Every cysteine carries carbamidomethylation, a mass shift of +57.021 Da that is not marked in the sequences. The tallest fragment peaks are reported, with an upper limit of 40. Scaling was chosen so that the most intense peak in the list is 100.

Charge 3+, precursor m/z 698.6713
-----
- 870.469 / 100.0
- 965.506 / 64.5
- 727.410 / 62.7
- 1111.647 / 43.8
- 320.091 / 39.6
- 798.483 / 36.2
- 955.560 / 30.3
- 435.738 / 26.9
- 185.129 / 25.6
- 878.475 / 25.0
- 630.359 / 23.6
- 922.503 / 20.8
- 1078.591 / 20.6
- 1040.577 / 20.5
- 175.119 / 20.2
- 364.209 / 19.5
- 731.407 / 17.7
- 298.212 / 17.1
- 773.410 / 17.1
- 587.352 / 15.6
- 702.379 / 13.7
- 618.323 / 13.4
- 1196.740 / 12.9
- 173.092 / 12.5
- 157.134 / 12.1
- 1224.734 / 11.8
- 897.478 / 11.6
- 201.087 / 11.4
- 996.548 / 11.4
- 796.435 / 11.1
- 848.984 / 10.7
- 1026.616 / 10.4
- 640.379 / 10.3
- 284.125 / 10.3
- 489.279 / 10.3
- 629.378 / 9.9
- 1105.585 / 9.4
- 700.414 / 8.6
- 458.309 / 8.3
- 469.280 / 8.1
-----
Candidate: IALVSCEAFDNM[+15.9949]PPSLTGR
Confidence: 90%
Chemical formula: C89H144N24O30S2; Monoisotopic mass: 2092.9922 Da; Precursor error: -0.0 ppm; Share of listed intensity explained: 21%; Bonds covered: 5 of 18; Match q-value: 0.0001; Organism: Frankia alni
Peak labels:
y1 175.119
y6 630.359
y7 727.410
y7^2 364.209
b2 185.129
b3 298.212
a2 157.134

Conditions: Sampled organism(s): Frankia alni ACN14a. Experimental condition: strain: ACN14a. Digestion: trypsin. The measurements were made on Q Exactive.